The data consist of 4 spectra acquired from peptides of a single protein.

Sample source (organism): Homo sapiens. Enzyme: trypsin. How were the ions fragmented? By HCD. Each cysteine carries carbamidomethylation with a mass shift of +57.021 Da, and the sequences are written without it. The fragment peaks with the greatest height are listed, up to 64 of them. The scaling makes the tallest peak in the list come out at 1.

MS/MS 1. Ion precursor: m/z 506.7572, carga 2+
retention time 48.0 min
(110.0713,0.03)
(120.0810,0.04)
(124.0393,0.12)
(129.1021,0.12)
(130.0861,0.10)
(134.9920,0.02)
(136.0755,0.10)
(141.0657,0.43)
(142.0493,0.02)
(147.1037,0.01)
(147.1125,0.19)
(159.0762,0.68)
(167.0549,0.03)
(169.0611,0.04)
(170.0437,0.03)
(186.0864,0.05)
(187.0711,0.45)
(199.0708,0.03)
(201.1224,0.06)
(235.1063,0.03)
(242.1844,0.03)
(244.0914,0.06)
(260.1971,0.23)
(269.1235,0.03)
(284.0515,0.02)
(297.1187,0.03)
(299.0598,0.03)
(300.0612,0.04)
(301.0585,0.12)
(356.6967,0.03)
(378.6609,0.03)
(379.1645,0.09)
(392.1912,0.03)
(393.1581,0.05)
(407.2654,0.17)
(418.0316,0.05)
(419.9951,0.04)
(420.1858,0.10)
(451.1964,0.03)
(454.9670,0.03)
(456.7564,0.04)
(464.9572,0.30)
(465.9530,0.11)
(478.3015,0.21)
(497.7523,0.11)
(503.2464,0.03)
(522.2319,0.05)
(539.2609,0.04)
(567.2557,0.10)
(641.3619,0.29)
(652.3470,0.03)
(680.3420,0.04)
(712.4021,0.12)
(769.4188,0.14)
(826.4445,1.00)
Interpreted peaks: 826.44: y_8 | 159.08: a_2 | 187.07: b_2 | 641.36: y_5 | 260.20: y_2 | 478.30: y_4 | 147.11: y_1 | 407.27: y_3 | 769.42: y_7 | 129.10: y_1-H2O | 712.40: y_6 | 497.75: p-H2O++ | 130.09: y_1-NH3 | 136.08: immonium Y | 244.09: b_3 | 186.09: int GGA | 169.06: b_2-H2O | 120.08: immonium F | 170.04: b_2-NH3 | 235.11: int AY | 242.18: y_2-H2O
Ranked matches:
1. GQ(+0.98)GGAYAFLK: 0.99

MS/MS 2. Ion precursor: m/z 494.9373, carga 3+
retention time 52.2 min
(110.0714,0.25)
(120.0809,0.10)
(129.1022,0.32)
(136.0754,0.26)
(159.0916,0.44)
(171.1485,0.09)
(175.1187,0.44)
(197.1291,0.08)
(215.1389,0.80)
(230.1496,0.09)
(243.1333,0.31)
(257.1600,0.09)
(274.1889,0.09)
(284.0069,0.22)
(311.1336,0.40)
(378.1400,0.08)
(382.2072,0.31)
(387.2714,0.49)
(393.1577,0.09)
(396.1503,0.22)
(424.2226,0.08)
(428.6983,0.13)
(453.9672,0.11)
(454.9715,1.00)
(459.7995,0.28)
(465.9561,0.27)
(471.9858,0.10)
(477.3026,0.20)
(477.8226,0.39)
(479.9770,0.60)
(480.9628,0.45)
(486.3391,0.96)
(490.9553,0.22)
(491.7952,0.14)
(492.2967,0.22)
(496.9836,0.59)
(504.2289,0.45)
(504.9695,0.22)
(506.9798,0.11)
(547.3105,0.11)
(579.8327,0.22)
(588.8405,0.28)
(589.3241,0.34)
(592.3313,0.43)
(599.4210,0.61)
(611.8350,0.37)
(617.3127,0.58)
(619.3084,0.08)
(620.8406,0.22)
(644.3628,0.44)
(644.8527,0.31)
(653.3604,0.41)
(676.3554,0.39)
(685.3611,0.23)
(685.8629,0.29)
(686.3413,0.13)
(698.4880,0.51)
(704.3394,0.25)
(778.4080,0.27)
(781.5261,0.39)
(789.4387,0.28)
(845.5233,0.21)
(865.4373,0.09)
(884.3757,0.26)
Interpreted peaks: 486.34: y_4 | 215.14: a_2 | 599.42: y_5 | 698.49: y_6 | 387.27: y_3 | 175.12: y_1 | 653.36: y_11-CH4SO++ | 676.36: y_11-H2O++ | 781.53: y_7-CH4SO | 611.84: y_10-H2O++ | 243.13: b_2 | 685.86: y_11++ iso1 | 459.80: y_8-CH4SO++ | 588.84: y_10-CH4SO++ | 884.38: b_7 | 110.07: immonium H | 685.36: y_11++ | 396.15: int EEH | 620.84: y_10++ | 845.52: y_7 | 491.80: y_8++ | 547.31: y_9-H2O++ | 393.16: b_6++ | 274.19: y_2 | 257.16: y_2-NH3 | 378.14: int EEH-H2O
Ranked matches:
1. LEEEHM(+15.99)VIVIVR: 0.99

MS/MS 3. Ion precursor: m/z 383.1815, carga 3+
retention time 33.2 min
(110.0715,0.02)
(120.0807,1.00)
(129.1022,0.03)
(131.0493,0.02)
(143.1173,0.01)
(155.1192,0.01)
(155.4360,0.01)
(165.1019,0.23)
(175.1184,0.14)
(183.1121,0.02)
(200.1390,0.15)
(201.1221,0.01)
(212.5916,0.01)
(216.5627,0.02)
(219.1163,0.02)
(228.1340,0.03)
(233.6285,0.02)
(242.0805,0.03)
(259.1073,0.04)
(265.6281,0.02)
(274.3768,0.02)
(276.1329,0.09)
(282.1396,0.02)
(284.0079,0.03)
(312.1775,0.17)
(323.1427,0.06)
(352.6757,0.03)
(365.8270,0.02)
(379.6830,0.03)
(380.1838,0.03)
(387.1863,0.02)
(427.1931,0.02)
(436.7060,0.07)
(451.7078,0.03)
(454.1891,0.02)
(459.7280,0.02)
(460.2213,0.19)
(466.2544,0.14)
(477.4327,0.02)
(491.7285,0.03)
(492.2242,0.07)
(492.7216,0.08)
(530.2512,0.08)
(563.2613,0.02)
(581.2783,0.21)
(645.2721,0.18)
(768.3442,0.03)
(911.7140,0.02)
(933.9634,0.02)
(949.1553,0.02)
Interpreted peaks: 120.08: immonium F | 581.28: y_5-CH4SO | 645.27: y_5 | 312.18: y_2 | 200.14: int NL-CO | 466.25: y_4-CH4SO | 175.12: y_1 | 276.13: b_2 | 492.72: y_8-NH3++ iso1 | 530.25: y_4 | 436.71: y_7++ | 492.22: y_8-NH3++ | 323.14: y_5++ | 259.11: b_2-NH3 | 491.73: y_8-H2O++ | 379.68: y_6++ | 228.13: int NL | 265.63: y_4++ | 233.63: y_4-CH4SO++ | 110.07: immonium H
Ranked matches:
1. FQNLDM(+15.99)AHR: 0.99

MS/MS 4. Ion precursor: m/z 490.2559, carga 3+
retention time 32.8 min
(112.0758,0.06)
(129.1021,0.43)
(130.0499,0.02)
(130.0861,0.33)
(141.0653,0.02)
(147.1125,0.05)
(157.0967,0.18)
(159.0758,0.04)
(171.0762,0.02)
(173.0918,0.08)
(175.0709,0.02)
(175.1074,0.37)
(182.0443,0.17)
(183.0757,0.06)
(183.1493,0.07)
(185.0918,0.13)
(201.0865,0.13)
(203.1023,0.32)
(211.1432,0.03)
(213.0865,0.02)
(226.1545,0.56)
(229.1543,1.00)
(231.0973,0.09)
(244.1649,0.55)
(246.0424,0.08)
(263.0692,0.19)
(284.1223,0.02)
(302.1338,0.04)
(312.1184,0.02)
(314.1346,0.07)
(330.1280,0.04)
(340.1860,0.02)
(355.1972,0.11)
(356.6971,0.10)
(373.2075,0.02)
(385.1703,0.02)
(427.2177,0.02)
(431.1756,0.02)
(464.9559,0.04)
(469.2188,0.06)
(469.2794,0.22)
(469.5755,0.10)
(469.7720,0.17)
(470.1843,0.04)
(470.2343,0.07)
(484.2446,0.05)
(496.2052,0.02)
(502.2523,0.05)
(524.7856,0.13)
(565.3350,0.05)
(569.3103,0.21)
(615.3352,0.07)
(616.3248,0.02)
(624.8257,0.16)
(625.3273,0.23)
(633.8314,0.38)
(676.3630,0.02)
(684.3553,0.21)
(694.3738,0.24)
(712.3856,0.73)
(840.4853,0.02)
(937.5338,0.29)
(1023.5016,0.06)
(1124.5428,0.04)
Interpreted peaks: 712.39: y_6 | 226.15: y_2-H2O | 244.16: y_2 | 129.10: y_1-H2O | 633.83: y_11++ | 175.11: a_2 | 130.09: y_1-NH3 | 203.10: b_2 | 937.53: y_8 | 694.37: y_6-H2O | 625.33: y_11-H2O++ iso1 | 684.36: y_12++ | 569.31: y_10++ | 624.83: y_11-H2O++ | 524.79: y_9-H2O++ | 185.09: b_2-H2O | 201.09: int EA | 355.20: y_3-H2O | 356.70: y_6++ | 231.10: int TE | 173.09: int EA-CO | 615.34: y_5 | 183.15: int PL-CO | 314.13: b_3-H2O | 183.08: int EA-H2O | 147.11: y_1 | 565.34: int PKPLE | 502.25: y_4 | 302.13: int TEA | 330.13: int EAE | 211.14: int PL | 284.12: int TEA-H2O | 213.09: int TE-H2O | 373.21: y_3 | 840.49: y_7 | 385.17: b_4-H2O | 431.18: int TEAE | 312.12: int EAE-H2O | 340.19: int PLE
Ranked matches:
1. TTEAEPKPLEEPK: 0.99

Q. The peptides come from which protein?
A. Putative RNA-binding protein 15B (RBM15B, Q8NDT2).

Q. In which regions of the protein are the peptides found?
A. GQGGAYAFLK (374-383), FQNLDMAHR (384-392), TTEAEPKPLEEPK (690-702), LEEEHMVIVIVR (876-887).

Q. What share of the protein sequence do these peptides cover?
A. 44 of the 890 residues, or 5%.